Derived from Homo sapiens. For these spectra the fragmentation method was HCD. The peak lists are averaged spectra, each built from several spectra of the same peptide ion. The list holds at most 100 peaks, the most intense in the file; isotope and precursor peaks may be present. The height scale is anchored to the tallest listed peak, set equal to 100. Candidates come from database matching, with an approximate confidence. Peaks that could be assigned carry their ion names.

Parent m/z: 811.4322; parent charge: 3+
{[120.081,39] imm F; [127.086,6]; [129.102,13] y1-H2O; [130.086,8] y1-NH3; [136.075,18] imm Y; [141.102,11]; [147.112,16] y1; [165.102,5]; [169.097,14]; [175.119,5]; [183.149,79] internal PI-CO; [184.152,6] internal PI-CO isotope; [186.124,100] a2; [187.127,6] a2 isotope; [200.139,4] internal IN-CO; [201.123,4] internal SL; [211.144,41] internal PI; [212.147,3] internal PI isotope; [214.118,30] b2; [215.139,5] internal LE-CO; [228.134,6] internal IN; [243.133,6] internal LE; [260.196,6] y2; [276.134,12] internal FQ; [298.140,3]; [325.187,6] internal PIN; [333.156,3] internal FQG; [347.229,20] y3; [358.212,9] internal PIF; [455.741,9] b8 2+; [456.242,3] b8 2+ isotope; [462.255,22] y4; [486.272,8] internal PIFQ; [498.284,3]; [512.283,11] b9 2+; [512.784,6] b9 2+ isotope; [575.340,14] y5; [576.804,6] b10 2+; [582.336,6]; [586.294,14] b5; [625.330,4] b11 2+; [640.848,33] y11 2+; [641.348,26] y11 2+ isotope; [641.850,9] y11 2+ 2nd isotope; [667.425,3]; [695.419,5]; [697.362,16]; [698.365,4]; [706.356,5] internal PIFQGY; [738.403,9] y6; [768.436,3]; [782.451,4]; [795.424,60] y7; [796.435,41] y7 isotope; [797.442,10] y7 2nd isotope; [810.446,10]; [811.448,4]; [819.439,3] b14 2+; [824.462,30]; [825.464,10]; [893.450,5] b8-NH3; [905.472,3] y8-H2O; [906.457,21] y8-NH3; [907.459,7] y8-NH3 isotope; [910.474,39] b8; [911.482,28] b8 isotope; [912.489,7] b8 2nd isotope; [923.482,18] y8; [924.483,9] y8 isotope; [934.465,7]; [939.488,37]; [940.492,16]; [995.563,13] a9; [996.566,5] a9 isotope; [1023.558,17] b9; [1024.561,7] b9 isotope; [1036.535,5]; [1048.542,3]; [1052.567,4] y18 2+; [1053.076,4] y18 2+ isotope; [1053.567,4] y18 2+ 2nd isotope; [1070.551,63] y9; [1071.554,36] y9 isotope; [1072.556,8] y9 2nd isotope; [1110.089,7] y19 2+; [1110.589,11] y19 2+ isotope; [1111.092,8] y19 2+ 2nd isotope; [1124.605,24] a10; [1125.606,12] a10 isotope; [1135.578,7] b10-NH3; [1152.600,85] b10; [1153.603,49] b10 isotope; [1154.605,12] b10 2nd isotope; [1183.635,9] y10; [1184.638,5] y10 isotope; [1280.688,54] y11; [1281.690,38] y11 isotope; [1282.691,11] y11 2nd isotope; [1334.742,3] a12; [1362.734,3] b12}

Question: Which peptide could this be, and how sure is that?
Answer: NVDTRPINLEPIFQGYIDSLK (99%)